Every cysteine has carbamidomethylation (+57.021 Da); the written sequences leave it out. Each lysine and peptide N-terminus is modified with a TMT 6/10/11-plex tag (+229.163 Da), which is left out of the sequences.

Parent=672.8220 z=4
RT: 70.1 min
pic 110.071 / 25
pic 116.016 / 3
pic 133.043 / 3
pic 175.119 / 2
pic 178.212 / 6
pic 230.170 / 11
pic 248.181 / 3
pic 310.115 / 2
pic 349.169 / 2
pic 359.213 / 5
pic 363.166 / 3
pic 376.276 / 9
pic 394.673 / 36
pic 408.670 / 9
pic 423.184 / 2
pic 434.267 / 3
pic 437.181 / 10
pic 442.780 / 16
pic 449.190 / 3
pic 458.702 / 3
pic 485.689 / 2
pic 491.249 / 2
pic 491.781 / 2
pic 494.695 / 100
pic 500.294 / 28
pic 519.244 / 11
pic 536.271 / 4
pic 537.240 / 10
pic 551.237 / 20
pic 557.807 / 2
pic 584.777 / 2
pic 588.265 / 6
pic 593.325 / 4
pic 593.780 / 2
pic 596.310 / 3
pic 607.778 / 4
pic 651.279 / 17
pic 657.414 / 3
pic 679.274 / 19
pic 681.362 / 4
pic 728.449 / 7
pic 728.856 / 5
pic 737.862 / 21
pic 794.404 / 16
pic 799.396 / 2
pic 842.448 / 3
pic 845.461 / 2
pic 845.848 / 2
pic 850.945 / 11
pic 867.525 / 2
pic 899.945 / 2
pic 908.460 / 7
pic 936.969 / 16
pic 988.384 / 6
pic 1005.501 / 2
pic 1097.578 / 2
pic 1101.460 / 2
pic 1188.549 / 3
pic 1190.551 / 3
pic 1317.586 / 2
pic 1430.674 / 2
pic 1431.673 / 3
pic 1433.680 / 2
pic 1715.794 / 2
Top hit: ECCHGDLLECADDRAD[Dehydrated]LAK
Reliability: fairly high
Elemental formula: C104[13C]8H180N30[15N]2O38S3; Share of listed intensity explained: 77%; Bond coverage: 15 of 18; Precursor neutral mass: 2687.259 Da; Residues the ladder does not order: E9-C10, D16-A18
Explained peaks: {"b6++": 494.70, "y7++": 500.29, "imm. H": 110.07, "y11++": 737.86, "b7++": 551.24, "b3": 679.27, "a3": 651.28, "y12++": 794.40, "y15++": 936.97, "y6++": 442.78, "y13++": 850.95, "tag ion": 230.17, "b2": 519.24, "b5++": 437.18, "b4++": 408.67, "y1": 376.28, "y5": 728.45, "y14++": 908.46, "b6": 988.38, "y11-H2O++": 728.86, "b1": 359.21, "y9++": 593.33, "b8++": 607.78, "y4": 657.41, "imm. C(cam)": 133.04, "y6-NH3++": 434.27, "int HGD": 310.12, "b6-H2O++": 485.69, "y8++": 557.81, "y8-NH3": 1097.58, "y6-NH3": 867.53, "a2": 491.25, "b7": 1101.46, "y14-NH3++": 899.95, "y16++": 1005.50, "y7-NH3++": 491.78}

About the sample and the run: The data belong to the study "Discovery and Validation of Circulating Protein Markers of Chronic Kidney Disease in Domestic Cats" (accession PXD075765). The biological source of the sample is Felis catus. The study sought serum protein biomarkers for early detection of chronic kidney disease in domestic cats. Serum from cats with chronic kidney disease and healthy control cats was profiled by shotgun proteomics in two independent cohorts. enzyme=trypsin. The mass spectrometer used for acquisition was Orbitrap Fusion Lumos.